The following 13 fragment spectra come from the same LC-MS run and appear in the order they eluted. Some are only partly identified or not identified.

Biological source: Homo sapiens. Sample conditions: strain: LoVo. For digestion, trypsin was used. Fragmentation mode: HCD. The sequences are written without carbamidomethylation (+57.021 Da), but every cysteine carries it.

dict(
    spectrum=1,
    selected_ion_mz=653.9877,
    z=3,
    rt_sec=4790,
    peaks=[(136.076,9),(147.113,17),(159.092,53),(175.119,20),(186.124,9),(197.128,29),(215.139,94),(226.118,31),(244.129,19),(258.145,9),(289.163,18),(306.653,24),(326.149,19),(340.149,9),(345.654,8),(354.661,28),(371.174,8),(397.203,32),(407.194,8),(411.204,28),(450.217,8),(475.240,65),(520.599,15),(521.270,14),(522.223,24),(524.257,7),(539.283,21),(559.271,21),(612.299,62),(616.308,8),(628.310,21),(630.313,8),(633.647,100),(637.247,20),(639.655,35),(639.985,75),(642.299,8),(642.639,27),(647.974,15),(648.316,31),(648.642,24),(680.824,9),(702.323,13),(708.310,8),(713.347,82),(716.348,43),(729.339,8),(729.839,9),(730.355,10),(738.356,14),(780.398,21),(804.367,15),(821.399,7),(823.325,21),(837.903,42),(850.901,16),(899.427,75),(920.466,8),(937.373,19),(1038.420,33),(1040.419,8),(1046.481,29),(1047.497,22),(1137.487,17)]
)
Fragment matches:
- y1 +R, 175.119
- y2 +N, 289.163
- y3 +W, 475.240
- y4 +H, 612.299
- y4++, 306.653
- y5 +T, 713.347
- y6 +W, 899.427
- y6++, 450.217
- y7 +F, 1046.481
- y9++ +GK, 616.308
- y10++ +E, 680.824
- y11++ +A, 716.348
- y12++ +K, 780.398
- y12+++, 520.599
- y13++ +D, 837.903
- b6, 729.339
- a2, 258.145
- prec-H2O+++, 647.974
- prec-NH3+++, 648.316
- W immonium, 159.092
Rank 1: (+43.01)-EIDKAEGKFWTHWNR
ID confidence: confident
Other candidates: none close

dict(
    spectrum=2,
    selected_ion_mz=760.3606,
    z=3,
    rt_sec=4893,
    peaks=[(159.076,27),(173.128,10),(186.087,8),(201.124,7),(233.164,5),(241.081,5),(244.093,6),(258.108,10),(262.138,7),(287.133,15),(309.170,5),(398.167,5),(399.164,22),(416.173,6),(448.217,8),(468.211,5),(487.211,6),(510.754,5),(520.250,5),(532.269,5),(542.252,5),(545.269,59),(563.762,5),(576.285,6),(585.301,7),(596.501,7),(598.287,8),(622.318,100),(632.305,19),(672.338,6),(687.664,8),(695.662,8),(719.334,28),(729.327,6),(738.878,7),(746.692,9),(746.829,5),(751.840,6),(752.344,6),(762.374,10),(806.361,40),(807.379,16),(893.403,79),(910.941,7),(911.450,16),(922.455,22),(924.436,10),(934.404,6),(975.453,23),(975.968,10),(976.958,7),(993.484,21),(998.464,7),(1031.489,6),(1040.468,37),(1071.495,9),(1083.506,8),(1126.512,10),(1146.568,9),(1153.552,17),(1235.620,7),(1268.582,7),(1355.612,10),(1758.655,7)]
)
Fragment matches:
- y2 +DK, 262.138
- y3 +W, 448.217
- y4 +P, 545.269
- y5 +S, 632.305
- y6 +S, 719.334
- y7 +S, 806.361
- y8 +S, 893.403
- y9 +F, 1040.468
- y10 +L, 1153.552
- y11 +D, 1268.582
- y12 +S, 1355.612
- y13++ +H, 746.829
- b2 +SA, 159.076
- b3 +Q, 287.133
- b4 +E, 416.173
- b8, 924.436
- b10 +SD, 1126.512
- b10++, 563.762
- b4-H2O, 398.167
- b6-H2O, 598.287
- b9-H2O, 993.484
- int(TV-CO), 173.128
- int(TV), 201.124
- int(QE), 258.108
- int(PWD), 399.164
Rank 1: SAQETVK(+43.01)HSDLFSSSSPWDK
ID confidence: leaning
Other candidates: (+43.01)-SAQETVKHSDLFSSSSPWDK [doubtful]

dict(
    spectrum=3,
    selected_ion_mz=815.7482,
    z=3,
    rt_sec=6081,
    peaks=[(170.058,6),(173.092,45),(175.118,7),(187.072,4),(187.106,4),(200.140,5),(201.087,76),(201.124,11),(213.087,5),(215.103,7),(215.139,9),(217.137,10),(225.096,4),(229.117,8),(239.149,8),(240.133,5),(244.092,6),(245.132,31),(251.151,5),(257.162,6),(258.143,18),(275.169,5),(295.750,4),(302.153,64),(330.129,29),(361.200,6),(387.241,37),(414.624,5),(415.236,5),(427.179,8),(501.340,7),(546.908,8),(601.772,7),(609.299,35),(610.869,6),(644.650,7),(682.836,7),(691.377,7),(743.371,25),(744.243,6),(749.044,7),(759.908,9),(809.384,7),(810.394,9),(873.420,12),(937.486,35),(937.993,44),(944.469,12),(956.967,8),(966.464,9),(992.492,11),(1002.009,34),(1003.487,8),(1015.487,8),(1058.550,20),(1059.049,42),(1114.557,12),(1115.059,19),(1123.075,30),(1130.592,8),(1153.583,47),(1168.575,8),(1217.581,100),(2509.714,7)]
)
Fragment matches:
- y2 +QK, 275.169
- y4 +LL, 501.340
- y9, 1130.592
- y15++, 937.486
- y16++ +E, 1002.009
- y17++ +L, 1058.550
- y18++ +E, 1123.075
- b2 +AE, 201.087
- b3 +E, 330.129
- b10++, 601.772
- y2-H2O, 257.162
- y2-NH3, 258.143
- y18-NH3++, 1114.557
- a2, 173.092
- y15++ M+1, 937.993
- y17++ M+1, 1059.049
- y18-NH3++ M+1, 1115.059
Rank 1: AEELENELHHLEKENELLQK
ID confidence: fairly confident
Other candidates: none close

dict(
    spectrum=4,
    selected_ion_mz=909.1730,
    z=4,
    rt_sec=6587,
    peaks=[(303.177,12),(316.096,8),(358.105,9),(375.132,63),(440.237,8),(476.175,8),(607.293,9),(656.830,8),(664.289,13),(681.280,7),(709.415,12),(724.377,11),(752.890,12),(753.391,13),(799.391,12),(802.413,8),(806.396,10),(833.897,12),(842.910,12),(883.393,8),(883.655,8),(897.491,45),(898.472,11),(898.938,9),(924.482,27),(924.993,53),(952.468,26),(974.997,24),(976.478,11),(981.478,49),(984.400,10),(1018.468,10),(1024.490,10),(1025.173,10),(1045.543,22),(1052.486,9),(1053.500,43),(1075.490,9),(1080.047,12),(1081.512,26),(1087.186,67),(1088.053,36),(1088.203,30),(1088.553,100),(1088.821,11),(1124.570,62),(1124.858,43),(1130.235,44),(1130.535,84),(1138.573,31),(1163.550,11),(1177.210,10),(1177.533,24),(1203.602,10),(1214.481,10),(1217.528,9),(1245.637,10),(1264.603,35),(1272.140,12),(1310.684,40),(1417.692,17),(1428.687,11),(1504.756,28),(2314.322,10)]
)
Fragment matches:
- y2 +QR, 303.177
- y3 +H, 440.237
- y6 +GVL, 709.415
- y8 +ST, 897.491
- y11 +WNL, 1310.684
- y12++ +H, 724.377
- y13 +G, 1504.756
- y13++, 752.890
- y14++ +V, 802.413
- y16++ +PF, 924.482
- y17++ +T, 974.997
- y19++ +PE, 1088.053
- y20++ +T, 1138.573
- y25+++, 952.468
- y26+++ +S, 981.478
- y27+++ +E, 1024.490
- y28+++ +S, 1053.500
- y29+++ +T, 1087.186
- b3 +NME, 375.132
- b4 +T, 476.175
- b3-NH3, 358.105
- int(PESHET), 681.280
- y13++ M+1, 753.391
Rank 1: NMETSESPESHETPETPFVGHWNLSTGVLHQR
ID confidence: confident
Other candidates: none close

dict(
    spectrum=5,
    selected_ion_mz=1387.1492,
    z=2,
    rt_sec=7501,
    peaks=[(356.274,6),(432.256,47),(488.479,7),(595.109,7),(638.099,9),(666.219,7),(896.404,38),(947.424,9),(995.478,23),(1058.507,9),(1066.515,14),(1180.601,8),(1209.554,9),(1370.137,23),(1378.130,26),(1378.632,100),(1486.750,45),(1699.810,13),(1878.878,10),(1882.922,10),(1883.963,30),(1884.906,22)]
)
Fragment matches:
- y4, 432.256
- y8, 896.404
- y9 +V, 995.478
- y10 +A, 1066.515
- y14, 1486.750
- y18, 1882.922
- prec-H2O++, 1378.130
- prec-NH3++, 1378.632
Rank 1: QEVTCLCPSPDGLHLAVGYEDGSIR
ID confidence: fairly confident
Other candidates: none close

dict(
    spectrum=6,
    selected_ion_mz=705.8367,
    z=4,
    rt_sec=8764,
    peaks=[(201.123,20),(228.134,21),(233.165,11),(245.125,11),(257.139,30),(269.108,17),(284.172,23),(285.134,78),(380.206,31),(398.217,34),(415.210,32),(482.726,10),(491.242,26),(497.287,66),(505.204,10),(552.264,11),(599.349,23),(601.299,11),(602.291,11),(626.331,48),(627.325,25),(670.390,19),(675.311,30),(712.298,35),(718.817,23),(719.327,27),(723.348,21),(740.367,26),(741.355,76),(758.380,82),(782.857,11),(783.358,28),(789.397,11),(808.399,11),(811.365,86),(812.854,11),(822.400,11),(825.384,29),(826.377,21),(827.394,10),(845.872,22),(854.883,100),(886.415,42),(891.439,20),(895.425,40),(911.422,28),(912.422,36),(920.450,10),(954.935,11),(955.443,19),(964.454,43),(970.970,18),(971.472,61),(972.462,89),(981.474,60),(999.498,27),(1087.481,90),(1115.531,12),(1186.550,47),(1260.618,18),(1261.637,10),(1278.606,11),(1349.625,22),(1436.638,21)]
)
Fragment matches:
- y2 +HK, 284.172
- y3 +M, 415.210
- y4 +H, 552.264
- y5 +C, 712.298
- y6 +L, 825.384
- y7 +F, 972.462
- y8 +D, 1087.481
- y9 +V, 1186.550
- y10 +Y, 1349.625
- y10++, 675.311
- y11 +S, 1436.638
- y11++, 718.817
- y13++ +GA, 782.857
- y14++ +G, 811.365
- y15++ +S, 854.883
- y16++ +L, 911.422
- y17++ +S, 954.935
- b2 +HF, 285.134
- b3 +L, 398.217
- b4 +V, 497.287
- b5 +E, 626.331
- b6 +D, 741.355
- b8 +K(+43.01)S, 999.498
- b14+++, 491.242
- y15-H2O++, 845.872
- b3-H2O, 380.206
- b6-H2O, 723.348
- b7-NH3, 895.425
- b8-H2O, 981.474
- a2, 257.139
- int(SL), 201.123
- int(HM), 269.108
- y17++ M+1, 955.443
Rank 1: HFLVEDK(+43.01)SLSGGASYVDFLCHMHK
ID confidence: confident
Other candidates: none close

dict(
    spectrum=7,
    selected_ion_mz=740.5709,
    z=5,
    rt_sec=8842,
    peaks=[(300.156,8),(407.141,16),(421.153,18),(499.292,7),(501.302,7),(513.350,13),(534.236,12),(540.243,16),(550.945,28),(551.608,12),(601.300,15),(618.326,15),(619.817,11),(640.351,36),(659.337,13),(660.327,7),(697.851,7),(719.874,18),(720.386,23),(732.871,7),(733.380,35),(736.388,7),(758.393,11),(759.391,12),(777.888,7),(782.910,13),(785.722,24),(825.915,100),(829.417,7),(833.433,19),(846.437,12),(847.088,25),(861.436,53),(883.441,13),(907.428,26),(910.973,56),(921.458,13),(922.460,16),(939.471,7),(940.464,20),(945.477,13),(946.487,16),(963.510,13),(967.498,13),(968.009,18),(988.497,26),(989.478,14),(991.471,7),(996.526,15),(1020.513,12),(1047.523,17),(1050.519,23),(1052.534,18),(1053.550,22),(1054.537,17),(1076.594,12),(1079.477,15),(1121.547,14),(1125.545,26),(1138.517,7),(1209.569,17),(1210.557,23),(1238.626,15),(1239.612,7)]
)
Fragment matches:
- y4, 513.350
- y9, 1125.545
- y10 +I, 1238.626
- y10++, 619.817
- y12++ +TV, 719.874
- y14++ +PD, 825.915
- y14+++, 550.945
- y15++ +A, 861.436
- y16++ +V, 910.973
- y18++ +CI, 1047.523
- b5, 618.326
- b17++, 989.478
- b5-NH3, 601.300
- int(PYC), 421.153
- int(PYCI), 534.236
Rank 1: (+43.01)-AVEFKVVETDPSPYCIVAPDTVIHCEGEPIKR
ID confidence: fairly confident
Other candidates: none close

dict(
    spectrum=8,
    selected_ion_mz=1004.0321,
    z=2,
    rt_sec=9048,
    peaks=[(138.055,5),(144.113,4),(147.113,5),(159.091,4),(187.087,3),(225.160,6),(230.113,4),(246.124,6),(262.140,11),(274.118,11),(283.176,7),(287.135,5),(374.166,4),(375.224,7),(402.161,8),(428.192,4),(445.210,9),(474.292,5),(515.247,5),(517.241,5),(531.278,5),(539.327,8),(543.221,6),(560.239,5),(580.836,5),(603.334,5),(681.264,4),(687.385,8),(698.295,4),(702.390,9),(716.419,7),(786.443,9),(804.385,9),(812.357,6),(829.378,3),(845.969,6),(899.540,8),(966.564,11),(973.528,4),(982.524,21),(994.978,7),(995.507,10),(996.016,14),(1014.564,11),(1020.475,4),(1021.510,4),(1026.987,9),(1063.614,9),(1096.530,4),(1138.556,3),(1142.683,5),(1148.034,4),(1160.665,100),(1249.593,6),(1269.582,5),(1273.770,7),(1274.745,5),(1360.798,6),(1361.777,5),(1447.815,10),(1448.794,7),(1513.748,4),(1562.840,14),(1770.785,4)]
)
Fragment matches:
- y1 +K, 147.113
- y2 +D, 262.140
- y3 +I, 375.224
- y4 +V, 474.292
- y5 +E, 603.334
- y6 +L, 716.419
- y8 +HI, 966.564
- y9 +P, 1063.614
- y10 +P, 1160.665
- y10++, 580.836
- y13 +SSL, 1447.815
- y14 +D, 1562.840
- y15++ +K, 845.969
- b3-NH3, 428.192
- b4-NH3, 543.221
- b7-H2O, 829.378
- int(WKDS), 517.241
- int(PPHILE), 687.385
- W immonium, 159.091
Rank 1: (+43.01)-SWKDSSLPPHILEVIDK
ID confidence: confident
Other candidates: none close

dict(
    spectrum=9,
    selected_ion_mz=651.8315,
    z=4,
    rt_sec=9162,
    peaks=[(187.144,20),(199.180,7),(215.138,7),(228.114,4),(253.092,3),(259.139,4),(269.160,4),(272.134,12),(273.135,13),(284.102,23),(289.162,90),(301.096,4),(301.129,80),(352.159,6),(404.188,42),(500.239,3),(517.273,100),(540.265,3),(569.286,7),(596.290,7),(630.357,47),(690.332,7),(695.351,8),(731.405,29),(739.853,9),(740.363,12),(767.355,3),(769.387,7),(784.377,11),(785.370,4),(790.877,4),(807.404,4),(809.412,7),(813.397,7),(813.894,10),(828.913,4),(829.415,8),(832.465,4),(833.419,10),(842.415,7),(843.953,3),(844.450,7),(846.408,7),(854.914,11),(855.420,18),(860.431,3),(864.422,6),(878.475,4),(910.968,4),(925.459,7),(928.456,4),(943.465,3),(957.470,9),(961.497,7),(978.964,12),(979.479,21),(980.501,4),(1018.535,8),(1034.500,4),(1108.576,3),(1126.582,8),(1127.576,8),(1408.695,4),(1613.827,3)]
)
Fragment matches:
- y2 +NR, 289.162
- y3 +D, 404.188
- y4 +L, 517.273
- y4++, 259.139
- y5 +I, 630.357
- y6 +T, 731.405
- y7 +F, 878.475
- y9 +FT, 1126.582
- y15++, 910.968
- y17++ +SQ, 1018.535
- b4, 569.286
- b6 +SQ, 784.377
- b9 +PFV, 1127.576
- b11++ +DH, 690.332
- b12++ +V, 739.853
- b13++ +F, 813.397
- y2-NH3, 272.134
- y4-NH3, 500.239
- y8-H2O, 961.497
- y9-H2O, 1108.576
- b6-NH3, 767.355
- b14-H2O++, 854.914
- b14-NH3++, 855.420
- b15-H2O++, 928.456
- b16-H2O++, 978.964
- b16-NH3++, 979.479
- int(TI-CO), 187.144
- int(TI), 215.138
- int(DH), 253.092
- int(VDH), 352.159
- int(PFVDHV), 695.351
- b13++ M+1, 813.894
Rank 1: (+43.01)-YHPKSQPFVDHVFTFTILDNR
ID confidence: fairly confident
Other candidates: none close

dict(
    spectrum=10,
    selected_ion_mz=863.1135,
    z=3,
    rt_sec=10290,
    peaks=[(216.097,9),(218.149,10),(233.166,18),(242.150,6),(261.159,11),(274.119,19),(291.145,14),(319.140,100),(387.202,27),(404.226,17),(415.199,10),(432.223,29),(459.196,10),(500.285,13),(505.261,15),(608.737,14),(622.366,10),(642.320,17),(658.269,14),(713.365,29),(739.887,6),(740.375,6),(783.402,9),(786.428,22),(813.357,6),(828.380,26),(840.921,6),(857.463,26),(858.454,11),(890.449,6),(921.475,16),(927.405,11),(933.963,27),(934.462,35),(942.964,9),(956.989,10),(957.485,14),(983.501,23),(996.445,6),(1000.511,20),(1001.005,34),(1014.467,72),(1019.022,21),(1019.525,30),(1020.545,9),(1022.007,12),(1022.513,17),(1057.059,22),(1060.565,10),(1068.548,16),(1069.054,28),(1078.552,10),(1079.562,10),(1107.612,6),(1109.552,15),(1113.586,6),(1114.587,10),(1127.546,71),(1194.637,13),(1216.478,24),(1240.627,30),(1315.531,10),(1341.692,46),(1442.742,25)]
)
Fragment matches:
- y2 +AK, 218.149
- y5 +TGE, 505.261
- y6 +H, 642.320
- y7 +A, 713.365
- y8 +D, 828.380
- y9 +W, 1014.467
- y10 +I, 1127.546
- y11 +I, 1240.627
- y12 +T, 1341.692
- y13 +T, 1442.742
- y17++, 921.475
- y18++ +A, 956.989
- y19++ +S, 1000.511
- y20++ +L, 1057.059
- y21++ +I, 1113.586
- y9-H2O, 996.445
- y10-H2O, 1109.552
- int(SAG), 216.097
- int(IWD), 415.199
- y18++ M+1, 957.485
- y19++ M+1, 1001.005
Rank 1: (+43.01)-GNFILSAGVDKTTIIWDAHTGEAK
ID confidence: fairly confident
Other candidates: GNFILSAGVDK(+43.01)TTIIWDAHTGEAK [doubtful]

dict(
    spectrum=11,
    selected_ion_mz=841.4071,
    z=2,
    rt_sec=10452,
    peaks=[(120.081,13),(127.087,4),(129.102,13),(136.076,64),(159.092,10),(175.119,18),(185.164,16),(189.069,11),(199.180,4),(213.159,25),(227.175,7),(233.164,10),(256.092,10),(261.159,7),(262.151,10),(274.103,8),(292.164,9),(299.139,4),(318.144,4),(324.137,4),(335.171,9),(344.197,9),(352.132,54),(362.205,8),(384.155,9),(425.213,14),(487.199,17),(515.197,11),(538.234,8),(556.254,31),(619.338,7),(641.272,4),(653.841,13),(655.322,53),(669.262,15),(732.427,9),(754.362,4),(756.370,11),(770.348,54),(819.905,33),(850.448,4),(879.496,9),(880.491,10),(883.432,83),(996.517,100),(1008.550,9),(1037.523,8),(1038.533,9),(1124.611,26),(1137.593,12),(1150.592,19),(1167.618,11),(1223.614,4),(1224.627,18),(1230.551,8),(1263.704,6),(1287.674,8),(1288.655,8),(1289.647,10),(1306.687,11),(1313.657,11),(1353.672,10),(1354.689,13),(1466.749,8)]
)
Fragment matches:
- y1 +R, 175.119
- y2 +S, 262.151
- y3 +Y, 425.213
- y4 +M, 556.254
- y5 +V, 655.322
- y6 +D, 770.348
- y7 +L, 883.432
- y8 +I, 996.517
- y9 +K(+43.01), 1167.618
- b2 +MG, 189.069
- b3 +Y, 352.132
- b4 +Y, 515.197
- y9-NH3, 1150.592
- y10-NH3, 1313.657
- a3, 324.137
- a4, 487.199
- int(IL-CO), 199.180
- int(IL), 227.175
- int(YK(+43.01)), 335.171
- int(GYY), 384.155
- Y immonium, 136.076
Rank 1: MGYYK(+43.01)ILDVMYSR
ID confidence: leaning
Other candidates: (+43.01)-MGYYKILDVMYSR [doubtful]

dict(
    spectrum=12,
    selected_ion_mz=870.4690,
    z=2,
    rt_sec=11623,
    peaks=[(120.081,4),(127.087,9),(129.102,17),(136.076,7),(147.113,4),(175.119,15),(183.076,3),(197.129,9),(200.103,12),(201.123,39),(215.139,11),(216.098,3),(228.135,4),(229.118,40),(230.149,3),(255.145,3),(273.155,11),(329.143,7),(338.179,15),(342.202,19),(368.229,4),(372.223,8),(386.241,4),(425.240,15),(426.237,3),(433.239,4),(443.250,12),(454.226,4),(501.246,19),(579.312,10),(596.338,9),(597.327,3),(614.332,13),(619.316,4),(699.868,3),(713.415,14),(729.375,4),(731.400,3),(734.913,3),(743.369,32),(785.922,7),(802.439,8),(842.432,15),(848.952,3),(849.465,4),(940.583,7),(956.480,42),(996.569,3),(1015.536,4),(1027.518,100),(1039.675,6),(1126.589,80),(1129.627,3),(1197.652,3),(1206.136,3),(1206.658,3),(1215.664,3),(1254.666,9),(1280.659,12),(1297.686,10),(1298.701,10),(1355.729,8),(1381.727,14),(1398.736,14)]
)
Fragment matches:
- y1 +R, 175.119
- y2 +Y, 338.179
- y3 +Y, 501.246
- y4 +L, 614.332
- y5 +E, 743.369
- y6 +V, 842.432
- y7 +N, 956.480
- y8 +A, 1027.518
- y10 +K(+43.01)V, 1297.686
- y11 +T, 1398.736
- y11++, 699.868
- b2 +DI, 229.118
- b3 +I, 342.202
- b4 +T, 443.250
- b6 +K(+43.01)V, 713.415
- b10, 1126.589
- y10-NH3, 1280.659
- y11-NH3, 1381.727
- b4-H2O, 425.240
- b5-H2O, 596.338
- b5-NH3, 597.327
- a2, 201.123
- int(IT-H2O), 197.129
- int(IT), 215.139
- int(TK(+43.01)-H2O), 255.145
- int(TK(+43.01)), 273.155
- int(ITK(+43.01)-H2O), 368.229
- int(TK(+43.01)V), 372.223
- int(ITK(+43.01)), 386.241
- Y immonium, 136.076
Rank 1: DIITK(+43.01)VANVELYYR
ID confidence: confident
Other candidates: none close
Looks chimeric with: AQELGLVELLEKEEVQAGVAAANTK (3+), giving y1 147.113, b2 200.103, b3 329.143, y4 433.239, y8 731.400, y9 802.439

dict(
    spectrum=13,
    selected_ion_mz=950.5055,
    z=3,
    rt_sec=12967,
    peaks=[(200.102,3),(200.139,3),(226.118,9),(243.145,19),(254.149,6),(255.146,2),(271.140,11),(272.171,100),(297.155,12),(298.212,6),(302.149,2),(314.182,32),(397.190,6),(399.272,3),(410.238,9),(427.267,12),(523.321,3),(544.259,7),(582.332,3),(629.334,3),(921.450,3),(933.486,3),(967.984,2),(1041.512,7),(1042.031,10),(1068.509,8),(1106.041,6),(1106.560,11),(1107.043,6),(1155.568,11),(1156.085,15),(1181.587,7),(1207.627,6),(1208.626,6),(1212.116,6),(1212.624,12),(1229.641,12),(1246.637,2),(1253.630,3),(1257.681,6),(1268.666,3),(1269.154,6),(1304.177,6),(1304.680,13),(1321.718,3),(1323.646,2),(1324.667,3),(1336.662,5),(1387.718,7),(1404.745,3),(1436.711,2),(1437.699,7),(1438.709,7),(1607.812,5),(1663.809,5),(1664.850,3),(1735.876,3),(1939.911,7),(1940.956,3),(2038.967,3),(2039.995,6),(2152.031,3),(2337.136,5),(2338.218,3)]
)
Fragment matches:
- y2 +PR, 272.171
- y5 +NKD, 629.334
- y7 +YE, 921.450
- y8 +F, 1068.509
- y9 +L, 1181.587
- y11 +AA, 1323.646
- y12 +N, 1437.699
- y14 +GL, 1607.812
- y15 +Q, 1735.876
- y17++ +AQ, 967.984
- y18++ +F, 1041.512
- y19++ +E, 1106.041
- y20++ +V, 1155.568
- y21++ +I, 1212.116
- y22++ +I, 1268.666
- y23++ +A, 1304.177
- b2 +(+43.01)-AK, 243.145
- b3 +A, 314.182
- b4 +I, 427.267
- y2-NH3, 255.146
- b2-NH3, 226.118
- b3-NH3, 297.155
- b4-NH3, 410.238
- b5-NH3, 523.321
- a4, 399.272
- int(AQ), 200.102
- int(KA), 200.139
- int(AII), 298.212
- y21++ M+1, 1212.624
- y23++ M+1, 1304.680
- y12 M+1, 1438.709
Rank 1: (+43.01)-AKAIIVEFAQQGLNAALFYENKDPR
ID confidence: confident
Other candidates: none close